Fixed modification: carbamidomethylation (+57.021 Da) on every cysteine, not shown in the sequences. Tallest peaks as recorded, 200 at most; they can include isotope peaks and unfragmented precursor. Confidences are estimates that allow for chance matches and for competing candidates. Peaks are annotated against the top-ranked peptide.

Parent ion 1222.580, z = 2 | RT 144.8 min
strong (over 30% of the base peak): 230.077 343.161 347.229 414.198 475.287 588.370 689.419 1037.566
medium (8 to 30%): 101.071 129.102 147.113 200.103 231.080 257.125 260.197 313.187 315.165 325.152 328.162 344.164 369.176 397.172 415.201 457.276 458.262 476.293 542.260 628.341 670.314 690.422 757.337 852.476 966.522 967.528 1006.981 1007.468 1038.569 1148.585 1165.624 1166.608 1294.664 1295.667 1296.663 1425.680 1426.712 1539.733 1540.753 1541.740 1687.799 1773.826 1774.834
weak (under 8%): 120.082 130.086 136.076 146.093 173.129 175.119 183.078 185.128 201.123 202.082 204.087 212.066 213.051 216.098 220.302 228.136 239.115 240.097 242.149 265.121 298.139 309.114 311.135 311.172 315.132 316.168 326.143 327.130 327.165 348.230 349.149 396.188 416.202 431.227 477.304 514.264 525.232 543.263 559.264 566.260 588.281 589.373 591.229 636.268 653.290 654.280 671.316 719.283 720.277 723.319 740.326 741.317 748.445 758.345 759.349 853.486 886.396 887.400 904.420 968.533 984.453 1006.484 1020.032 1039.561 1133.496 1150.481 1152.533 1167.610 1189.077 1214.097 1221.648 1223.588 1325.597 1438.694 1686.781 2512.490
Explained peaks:
147.11	y(1)
260.20	y(2)
347.23	y(3)
475.29	y(4)
588.37	y(5)
689.42	y(6)
852.48	y(7)
966.52	y(8)
1037.57	y(9)
1165.62	y(10)
1294.66	y(11)
1539.73	y(13)
1773.83	y(15)
230.08	b(2)
343.16	b(3)
414.20	b(4)
542.26	b(5)
670.31	b(6)
757.34	b(7)
904.42	b(8)
129.10	y(1)-H2O
130.09	y(1)-NH3
457.28	y(4)-H2O
458.26	y(4)-NH3
1148.59	y(10)-NH3
1006.48	y(17)-H2O^2
1006.98	y(17)-NH3^2
212.07	b(2)-H2O
213.05	b(2)-NH3
325.15	b(3)-H2O
396.19	b(4)-H2O
397.17	b(4)-NH3
525.23	b(5)-NH3
653.29	b(6)-NH3
740.33	b(7)-NH3
886.40	b(8)-H2O
202.08	a(2)
315.17	a(3)
514.26	a(5)
173.13	int. SL-CO
185.13	int. LA
200.10	int. AQ
201.12	int. SL
216.10	int. QS
228.14	int. NL
242.15	int. IQ
257.13	int. QQ
313.19	int. LAQ
328.16	int. AQQ
349.15	int. SFN
101.07	immonium Q
120.08	immonium F
136.08	immonium Y
231.08	b(2)+i
316.17	a(3)+i
344.16	b(3)+i
348.23	y(3)+i
415.20	b(4)+i
416.20	b(4)+2i
476.29	y(4)+i
543.26	b(5)+i
589.37	y(5)+i
671.32	b(6)+i
690.42	y(6)+i
758.35	b(7)+i
759.35	b(7)+2i
853.49	y(7)+i
887.40	b(8)-H2O+i
967.53	y(8)+i
968.53	y(8)+2i
1038.57	y(9)+i
1295.67	y(11)+i
1296.66	y(11)+2i
1774.83	y(15)+i
Ranking: {"DNLAQQSFNMEQANYTIQSLK at M+1": 0.50, "DNLAQQSFN[+0.9840]MEQANYTIQSLK": 0.40}
Protein's organism: Homo sapiens | Neutral mass: 2443.145 Da (M+1 peak)

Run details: The sample analysed here came from Homo sapiens. Sample conditions: material: prostate tissue, formalin-fixed paraffin-embedded; method: Super-SILAC spike-in standard, SAX fractionation, Q Exactive; extract: whole cell protein extract, FASP digest. Protein cleavage by trypsin. Fragmentation method: HCD.